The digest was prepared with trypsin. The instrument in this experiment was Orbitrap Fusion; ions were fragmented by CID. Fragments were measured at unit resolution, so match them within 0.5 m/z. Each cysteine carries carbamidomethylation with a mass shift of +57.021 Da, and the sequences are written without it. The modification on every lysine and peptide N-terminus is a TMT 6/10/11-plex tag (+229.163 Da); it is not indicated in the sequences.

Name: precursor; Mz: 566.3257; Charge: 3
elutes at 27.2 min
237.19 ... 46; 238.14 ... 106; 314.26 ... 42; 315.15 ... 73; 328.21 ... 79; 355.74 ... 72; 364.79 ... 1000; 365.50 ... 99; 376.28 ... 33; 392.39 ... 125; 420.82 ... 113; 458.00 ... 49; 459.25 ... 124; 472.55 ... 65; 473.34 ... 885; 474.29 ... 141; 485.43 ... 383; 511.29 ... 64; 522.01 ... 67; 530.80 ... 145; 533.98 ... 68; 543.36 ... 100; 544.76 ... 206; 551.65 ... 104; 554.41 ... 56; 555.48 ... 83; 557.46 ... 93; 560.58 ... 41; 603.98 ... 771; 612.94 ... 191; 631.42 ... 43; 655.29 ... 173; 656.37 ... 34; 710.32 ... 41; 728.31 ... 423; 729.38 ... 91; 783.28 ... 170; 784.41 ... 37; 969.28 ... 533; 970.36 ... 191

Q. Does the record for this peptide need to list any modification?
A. None to report.

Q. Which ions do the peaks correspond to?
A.
y5²⁺: 364.79
y2: 473.34
b10-H2O²⁺: 603.98
b7: 969.28
y5: 728.31
b7²⁺: 485.43
b10²⁺: 612.94
b7 iso1: 970.36
b4: 655.29
b5: 783.28
y2 iso1: 474.29
b5²⁺: 392.39
b2: 459.25
b6²⁺: 420.82
y5 iso1: 729.38
b8²⁺: 533.98
y8²⁺: 522.01
y7²⁺: 458.00
y2²⁺: 237.19
y4: 631.42
precursor-H2O³⁺: 560.58
y5-H2O: 710.32
b5 iso1: 784.41
b4 iso1: 656.37
y1: 376.28

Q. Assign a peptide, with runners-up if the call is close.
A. TQPVQGEPSAPK
Confidence in the match: confident, 99%
Runners-up: nothing close

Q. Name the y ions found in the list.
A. y1, y2, y4, y5, y7 and y8.